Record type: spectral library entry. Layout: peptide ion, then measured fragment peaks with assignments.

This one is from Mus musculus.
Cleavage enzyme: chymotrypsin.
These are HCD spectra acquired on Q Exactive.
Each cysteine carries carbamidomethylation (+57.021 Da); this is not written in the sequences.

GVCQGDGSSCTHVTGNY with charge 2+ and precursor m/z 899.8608
133.043 77 immonium C(cam)
138.055 78
144.065 11
157.097 8 b2
168.065 27
178.064 26
186.076 25
204.086 64
289.096 79
289.127 10
296.125 8 y2
317.128 47 b3
346.119 11 internal CQG
454.194 9 y4
461.146 29 internal CQGD
585.246 11
690.319 25 y6
729.300 13
759.347 11
802.281 9
812.806 11 y15-H2O^2
830.886 8
839.884 23
872.889 10
881.898 30
890.908 29
891.398 41
945.384 8
951.397 10 y8
1038.434 23 y9
1039.466 9
1125.474 10 y10
1173.464 12
1182.487 52 y11
1297.527 26 y12
1337.517 24 y13-NH3
1353.625 72
1354.545 100 y13
1447.580 8
1465.575 35 y14-NH3
Estimated confidence: 0.99

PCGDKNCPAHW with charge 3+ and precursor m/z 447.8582
133.043 15 immonium C(cam)
136.076 12
146.060 11
156.077 11
159.092 67 immonium W
188.070 100
205.097 28 y1
209.104 10 internal AH
218.060 11 internal CG
230.095 35 a2
258.090 36 b2
306.156 19 internal PAH
324.141 11
328.129 18 b6-NH3^2
333.086 21 internal CGD
336.643 9 b6^2
342.156 59 y2
360.028 12
361.026 15
362.025 33
413.192 14 y3
430.139 24 b4
498.196 9
506.708 18
510.246 49 y4
520.707 17
529.712 9
542.738 12 y9^2
555.235 16
557.218 9
558.208 14
569.233 10 b10^2
575.222 15
614.239 14 y10-NH3^2
622.750 32 y10^2
670.276 17 y5
784.317 17 y6
880.368 17
886.316 12
903.346 24
Estimated confidence: 0.90